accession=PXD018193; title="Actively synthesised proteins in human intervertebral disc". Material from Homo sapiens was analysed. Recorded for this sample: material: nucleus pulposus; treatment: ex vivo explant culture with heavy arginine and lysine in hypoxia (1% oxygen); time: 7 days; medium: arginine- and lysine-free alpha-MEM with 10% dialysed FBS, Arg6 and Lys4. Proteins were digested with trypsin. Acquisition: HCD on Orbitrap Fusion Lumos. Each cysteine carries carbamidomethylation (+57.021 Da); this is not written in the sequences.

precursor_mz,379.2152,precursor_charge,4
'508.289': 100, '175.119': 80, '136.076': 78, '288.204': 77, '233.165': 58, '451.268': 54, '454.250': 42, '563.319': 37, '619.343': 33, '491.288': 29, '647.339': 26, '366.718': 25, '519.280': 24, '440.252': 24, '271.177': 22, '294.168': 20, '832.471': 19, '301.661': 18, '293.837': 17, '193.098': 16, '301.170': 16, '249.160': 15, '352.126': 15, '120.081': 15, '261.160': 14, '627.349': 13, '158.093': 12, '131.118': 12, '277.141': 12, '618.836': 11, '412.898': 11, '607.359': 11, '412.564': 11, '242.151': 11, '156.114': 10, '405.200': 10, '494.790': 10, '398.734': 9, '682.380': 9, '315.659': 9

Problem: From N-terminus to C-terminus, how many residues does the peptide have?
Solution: Peptide length = 12 residues.

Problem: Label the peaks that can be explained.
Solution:
| m/z | ion |
|---|---|
| 508.289 | y4 |
| 175.119 | y1 |
| 136.076 | imm. Y |
| 288.204 | y2 |
| 233.165 | a2 |
| 451.268 | y3 |
| 454.250 | b7++ |
| 563.319 | y9++ |
| 519.280 | int QHRP |
| 271.177 | y2-NH3 |
| 294.168 | int HR |
| 832.471 | y7 |
| 120.081 | imm. F |
| 261.160 | b2 |
| 627.349 | y10++ |
| 158.093 | y1-NH3 |
| 618.836 | y10-NH3++ |
| 607.359 | y5 |
| 242.151 | int LQ |
| 494.790 | y8++ |
| 682.380 | b5 |

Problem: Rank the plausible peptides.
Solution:
  FLQHRPQVGYIR: very strong

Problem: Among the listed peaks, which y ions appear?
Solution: y1, y2, y3, y4, y5, y7, y8, y9 and y10.

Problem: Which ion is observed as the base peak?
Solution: mz=508.289; ion=y4; description=the last 4 residues (GYIR), charge 1+

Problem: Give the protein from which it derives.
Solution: Cartilage oligomeric matrix protein (COMP, P49747), residues 685 to 696 (shared; other genes: 1).